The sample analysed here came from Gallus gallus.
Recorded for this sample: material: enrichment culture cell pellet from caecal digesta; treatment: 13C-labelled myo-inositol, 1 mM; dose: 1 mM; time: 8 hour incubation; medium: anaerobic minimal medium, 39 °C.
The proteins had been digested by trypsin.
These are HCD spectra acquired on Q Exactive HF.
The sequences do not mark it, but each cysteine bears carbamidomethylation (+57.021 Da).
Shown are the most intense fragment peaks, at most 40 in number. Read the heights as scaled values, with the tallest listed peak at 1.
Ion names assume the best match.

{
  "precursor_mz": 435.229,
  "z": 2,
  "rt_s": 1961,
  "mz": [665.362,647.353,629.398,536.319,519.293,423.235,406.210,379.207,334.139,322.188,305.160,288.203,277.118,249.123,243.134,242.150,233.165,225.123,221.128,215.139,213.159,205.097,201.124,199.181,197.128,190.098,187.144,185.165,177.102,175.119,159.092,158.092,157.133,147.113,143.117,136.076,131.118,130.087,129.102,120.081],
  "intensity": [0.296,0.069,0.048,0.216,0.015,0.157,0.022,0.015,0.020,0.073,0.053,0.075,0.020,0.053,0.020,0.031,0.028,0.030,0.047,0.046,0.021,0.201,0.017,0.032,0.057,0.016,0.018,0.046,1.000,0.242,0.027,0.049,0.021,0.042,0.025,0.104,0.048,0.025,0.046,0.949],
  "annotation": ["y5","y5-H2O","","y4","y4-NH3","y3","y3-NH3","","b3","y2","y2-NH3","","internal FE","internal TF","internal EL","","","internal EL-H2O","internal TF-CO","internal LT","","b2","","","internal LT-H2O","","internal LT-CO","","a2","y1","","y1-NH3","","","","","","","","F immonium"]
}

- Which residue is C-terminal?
  Arginine, i.e. R.

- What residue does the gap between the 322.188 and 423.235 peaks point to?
  Delta = 101.047; match: threonine (T) (residue mass 101.048).

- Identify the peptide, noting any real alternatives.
  GFELTFR - almost certain

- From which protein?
  Dolichyl-diphosphooligosaccharide--protein glycosyltransferase 48 kDa subunit (DDOST, P48440), residues 28 to 34 (other genes whose proteins hold it: 2).

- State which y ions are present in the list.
  y1, y2, y3, y4 and y5.

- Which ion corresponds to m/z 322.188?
  m/z 322.188 represents y2, namely the last 2 residues (FR), charge 1+.